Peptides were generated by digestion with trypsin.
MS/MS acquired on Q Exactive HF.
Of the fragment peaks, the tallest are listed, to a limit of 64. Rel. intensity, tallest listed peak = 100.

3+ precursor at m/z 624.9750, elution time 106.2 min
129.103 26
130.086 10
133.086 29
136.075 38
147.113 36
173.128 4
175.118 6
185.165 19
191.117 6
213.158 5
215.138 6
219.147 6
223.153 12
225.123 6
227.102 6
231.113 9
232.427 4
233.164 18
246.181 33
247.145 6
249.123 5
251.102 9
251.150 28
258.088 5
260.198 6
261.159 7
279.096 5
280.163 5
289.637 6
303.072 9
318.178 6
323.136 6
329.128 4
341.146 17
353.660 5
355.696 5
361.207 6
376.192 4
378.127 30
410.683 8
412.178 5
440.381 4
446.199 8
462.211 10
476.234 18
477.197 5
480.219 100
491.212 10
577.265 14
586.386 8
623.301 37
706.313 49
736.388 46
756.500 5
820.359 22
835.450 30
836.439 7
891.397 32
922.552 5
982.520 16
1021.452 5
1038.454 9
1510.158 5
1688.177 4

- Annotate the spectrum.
  480.219 = b5; 706.313 = b7; 736.388 = y6; 623.301 = y5; 147.113 = y1; 246.181 = y2; 891.397 = b9; 378.127 = FDD internal; 835.450 = y7; 251.150 = b2; 129.103 = y1-18; 820.359 = b8; 185.165 = VI-28 internal; 476.234 = y4; 233.164 = IF-28 internal; 341.146 = PEN internal; 982.520 = y8; 577.265 = b6; 223.153 = a2; 130.086 = y1-17; 491.212 = IFDD internal; 462.211 = b5-18; 1038.454 = b10; 410.683 = b8^2; 446.199 = b9^2; 836.439 = y7 13C; 261.159 = IF internal; 247.145 = FV internal; 219.147 = FV-28 internal; 318.178 = AFV internal; 227.102 = PE internal; 323.136 = PEN-18 internal; 361.207 = y3; 477.197 = FDDV internal; 213.158 = VI internal; 412.178 = PENA internal; 353.660 = b7^2; 376.192 = IFD internal

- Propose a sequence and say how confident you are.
  1) HLGGDPENAFVIFDDVK	99%